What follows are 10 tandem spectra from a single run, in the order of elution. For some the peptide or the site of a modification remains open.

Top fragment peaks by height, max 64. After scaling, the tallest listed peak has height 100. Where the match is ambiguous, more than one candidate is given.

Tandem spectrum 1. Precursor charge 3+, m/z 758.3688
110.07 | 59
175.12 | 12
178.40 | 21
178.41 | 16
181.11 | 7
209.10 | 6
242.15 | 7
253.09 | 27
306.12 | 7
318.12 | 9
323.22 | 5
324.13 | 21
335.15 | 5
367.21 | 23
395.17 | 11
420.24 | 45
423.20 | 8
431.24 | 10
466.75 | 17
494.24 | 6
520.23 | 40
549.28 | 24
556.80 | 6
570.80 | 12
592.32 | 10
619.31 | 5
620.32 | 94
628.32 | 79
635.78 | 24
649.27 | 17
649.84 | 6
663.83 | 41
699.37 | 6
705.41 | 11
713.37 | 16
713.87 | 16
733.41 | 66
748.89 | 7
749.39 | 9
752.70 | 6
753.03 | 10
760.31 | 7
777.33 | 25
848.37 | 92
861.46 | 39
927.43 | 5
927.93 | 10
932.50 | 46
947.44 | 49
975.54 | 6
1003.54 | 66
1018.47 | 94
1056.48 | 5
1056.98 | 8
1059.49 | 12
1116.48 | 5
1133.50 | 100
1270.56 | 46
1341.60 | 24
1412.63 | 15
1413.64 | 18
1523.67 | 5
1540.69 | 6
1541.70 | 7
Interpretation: none found

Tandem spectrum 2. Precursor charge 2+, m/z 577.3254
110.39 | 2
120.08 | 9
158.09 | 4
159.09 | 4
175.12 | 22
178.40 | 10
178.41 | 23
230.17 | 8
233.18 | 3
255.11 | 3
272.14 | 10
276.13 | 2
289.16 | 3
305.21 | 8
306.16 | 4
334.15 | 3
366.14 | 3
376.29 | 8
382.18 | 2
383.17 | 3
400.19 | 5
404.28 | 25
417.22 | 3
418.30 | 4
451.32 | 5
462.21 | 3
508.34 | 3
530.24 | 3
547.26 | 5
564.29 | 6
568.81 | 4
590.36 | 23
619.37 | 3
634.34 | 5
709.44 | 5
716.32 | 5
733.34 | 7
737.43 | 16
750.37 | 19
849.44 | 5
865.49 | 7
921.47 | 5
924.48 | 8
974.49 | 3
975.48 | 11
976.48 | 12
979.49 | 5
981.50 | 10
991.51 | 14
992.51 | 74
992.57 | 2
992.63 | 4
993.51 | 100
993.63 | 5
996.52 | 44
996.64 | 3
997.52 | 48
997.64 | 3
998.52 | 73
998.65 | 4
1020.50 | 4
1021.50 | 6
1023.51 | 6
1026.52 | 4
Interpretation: unknown

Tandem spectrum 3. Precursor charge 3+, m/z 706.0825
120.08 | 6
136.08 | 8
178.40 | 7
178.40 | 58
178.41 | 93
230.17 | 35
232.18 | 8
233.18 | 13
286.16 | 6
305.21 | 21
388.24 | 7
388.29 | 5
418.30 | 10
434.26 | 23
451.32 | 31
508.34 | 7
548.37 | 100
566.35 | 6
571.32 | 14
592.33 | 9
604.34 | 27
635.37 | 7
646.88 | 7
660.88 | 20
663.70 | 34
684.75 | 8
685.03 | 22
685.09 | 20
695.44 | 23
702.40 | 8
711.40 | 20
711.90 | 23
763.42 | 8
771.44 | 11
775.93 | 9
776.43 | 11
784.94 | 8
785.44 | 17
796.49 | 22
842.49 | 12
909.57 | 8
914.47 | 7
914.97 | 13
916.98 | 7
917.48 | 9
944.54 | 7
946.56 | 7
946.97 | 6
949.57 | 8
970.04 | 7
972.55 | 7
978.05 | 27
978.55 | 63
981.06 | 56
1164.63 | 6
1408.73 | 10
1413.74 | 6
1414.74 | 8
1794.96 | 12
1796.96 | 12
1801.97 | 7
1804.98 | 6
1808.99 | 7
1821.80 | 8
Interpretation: unknown

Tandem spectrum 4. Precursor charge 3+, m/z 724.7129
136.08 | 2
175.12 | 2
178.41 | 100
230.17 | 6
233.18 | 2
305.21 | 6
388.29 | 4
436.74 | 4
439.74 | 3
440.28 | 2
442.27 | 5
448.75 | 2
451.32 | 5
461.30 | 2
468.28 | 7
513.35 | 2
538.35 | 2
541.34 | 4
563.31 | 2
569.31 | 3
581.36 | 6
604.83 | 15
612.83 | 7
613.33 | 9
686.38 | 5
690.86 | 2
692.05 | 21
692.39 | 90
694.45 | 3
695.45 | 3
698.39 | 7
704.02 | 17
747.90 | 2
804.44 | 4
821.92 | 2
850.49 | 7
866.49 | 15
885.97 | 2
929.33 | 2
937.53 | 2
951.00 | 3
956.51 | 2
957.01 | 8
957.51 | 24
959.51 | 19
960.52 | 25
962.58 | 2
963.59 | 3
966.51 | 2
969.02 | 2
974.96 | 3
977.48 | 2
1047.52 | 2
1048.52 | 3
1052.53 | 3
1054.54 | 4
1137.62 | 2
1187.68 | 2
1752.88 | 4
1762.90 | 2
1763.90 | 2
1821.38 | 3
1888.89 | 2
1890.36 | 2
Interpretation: none found

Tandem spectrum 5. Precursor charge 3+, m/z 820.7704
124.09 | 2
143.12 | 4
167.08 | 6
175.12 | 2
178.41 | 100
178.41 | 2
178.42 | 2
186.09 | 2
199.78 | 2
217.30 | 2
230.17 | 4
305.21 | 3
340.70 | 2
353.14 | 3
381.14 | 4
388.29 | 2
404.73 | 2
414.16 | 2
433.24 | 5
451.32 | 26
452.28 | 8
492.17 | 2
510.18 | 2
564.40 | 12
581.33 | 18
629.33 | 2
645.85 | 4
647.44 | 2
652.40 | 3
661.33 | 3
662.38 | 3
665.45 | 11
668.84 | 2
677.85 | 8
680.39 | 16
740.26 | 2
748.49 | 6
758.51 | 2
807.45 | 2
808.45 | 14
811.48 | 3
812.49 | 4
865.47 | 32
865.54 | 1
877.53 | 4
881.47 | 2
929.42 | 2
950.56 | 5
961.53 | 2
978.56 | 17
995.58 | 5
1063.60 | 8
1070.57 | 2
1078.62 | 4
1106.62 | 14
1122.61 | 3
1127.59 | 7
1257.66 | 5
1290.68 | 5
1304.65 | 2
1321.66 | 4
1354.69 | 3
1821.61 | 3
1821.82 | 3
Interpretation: unassigned

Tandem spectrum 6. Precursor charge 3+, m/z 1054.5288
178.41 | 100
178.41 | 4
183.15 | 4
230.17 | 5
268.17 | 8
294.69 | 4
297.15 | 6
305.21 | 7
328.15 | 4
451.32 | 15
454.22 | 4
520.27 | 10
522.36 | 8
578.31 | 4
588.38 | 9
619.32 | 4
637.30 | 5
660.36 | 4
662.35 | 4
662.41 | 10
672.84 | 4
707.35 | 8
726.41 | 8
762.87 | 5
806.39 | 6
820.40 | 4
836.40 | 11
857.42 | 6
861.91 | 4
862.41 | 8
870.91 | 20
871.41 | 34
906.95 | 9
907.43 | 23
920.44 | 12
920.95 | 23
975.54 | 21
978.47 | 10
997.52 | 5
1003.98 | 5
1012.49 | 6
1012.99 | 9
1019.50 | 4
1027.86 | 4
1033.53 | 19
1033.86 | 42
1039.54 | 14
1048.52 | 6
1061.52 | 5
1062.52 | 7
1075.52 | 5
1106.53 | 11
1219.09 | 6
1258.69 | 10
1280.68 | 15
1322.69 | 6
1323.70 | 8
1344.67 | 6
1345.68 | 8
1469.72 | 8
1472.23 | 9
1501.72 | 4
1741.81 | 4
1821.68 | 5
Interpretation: none found

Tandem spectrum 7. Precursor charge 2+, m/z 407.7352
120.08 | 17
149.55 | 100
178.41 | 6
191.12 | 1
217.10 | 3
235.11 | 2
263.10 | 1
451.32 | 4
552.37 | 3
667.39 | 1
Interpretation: unassigned

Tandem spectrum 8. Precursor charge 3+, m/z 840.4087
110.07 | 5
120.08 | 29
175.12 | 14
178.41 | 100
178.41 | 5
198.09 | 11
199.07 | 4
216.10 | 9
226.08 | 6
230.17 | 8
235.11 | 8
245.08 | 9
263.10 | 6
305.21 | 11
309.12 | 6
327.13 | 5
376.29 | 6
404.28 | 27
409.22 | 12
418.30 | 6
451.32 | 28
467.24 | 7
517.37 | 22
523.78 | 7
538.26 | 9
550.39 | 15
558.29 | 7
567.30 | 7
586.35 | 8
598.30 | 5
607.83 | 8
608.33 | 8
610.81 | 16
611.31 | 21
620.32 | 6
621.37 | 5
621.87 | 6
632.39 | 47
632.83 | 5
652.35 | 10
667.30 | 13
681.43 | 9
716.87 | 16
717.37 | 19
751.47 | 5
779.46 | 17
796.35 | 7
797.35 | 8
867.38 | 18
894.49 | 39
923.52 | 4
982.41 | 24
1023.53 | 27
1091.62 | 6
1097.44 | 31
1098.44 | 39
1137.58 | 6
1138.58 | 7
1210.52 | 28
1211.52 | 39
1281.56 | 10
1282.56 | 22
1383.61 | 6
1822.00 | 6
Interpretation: unassigned

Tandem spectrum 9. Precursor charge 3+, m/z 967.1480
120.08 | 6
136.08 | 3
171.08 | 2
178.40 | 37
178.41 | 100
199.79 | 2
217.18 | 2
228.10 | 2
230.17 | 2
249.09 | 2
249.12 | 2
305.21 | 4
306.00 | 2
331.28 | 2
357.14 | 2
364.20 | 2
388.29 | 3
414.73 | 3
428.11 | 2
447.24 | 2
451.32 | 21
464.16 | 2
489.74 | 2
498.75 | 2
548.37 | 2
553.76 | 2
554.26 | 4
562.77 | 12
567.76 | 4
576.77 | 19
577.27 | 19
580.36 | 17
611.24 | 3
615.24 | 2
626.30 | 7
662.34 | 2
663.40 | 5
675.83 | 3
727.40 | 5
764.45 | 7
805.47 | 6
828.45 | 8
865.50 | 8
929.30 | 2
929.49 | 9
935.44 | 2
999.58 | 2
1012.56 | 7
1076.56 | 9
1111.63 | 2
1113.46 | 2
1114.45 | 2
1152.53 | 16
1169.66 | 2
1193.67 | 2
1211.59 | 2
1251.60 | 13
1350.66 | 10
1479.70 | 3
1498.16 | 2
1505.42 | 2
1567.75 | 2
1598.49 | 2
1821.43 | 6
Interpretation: unknown

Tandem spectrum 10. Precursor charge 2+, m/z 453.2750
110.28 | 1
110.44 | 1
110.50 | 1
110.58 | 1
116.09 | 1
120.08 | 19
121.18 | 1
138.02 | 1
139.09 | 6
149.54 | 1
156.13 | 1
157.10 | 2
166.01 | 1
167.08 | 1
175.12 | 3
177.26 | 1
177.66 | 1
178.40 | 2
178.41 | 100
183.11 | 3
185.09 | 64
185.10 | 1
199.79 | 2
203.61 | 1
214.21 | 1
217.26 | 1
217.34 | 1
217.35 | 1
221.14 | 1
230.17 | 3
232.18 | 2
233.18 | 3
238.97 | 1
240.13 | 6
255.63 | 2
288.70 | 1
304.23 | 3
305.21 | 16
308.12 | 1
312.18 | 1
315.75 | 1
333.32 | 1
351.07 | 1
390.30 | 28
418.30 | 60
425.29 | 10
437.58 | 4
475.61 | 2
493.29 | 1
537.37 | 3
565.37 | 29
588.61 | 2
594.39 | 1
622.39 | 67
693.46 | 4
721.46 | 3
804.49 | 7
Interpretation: unknown

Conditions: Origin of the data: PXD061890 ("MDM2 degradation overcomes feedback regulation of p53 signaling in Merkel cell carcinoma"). Sample species: Homo sapiens. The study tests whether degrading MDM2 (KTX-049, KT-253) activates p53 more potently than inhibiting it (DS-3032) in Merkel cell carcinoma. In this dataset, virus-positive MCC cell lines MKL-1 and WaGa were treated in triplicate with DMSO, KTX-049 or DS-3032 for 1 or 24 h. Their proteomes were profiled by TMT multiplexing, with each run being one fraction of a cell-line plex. Cells lysed in 8 M urea/EPPS, reduced (TCEP), alkylated (iodoacetamide), methanol-chloroform precipitated, trypsin digested, TMT labelled and fractionated; analysed on Orbitrap Fusion Lumos. Proteolytic enzyme: trypsin. Which instrument and fragmentation? Orbitrap Fusion Lumos and HCD.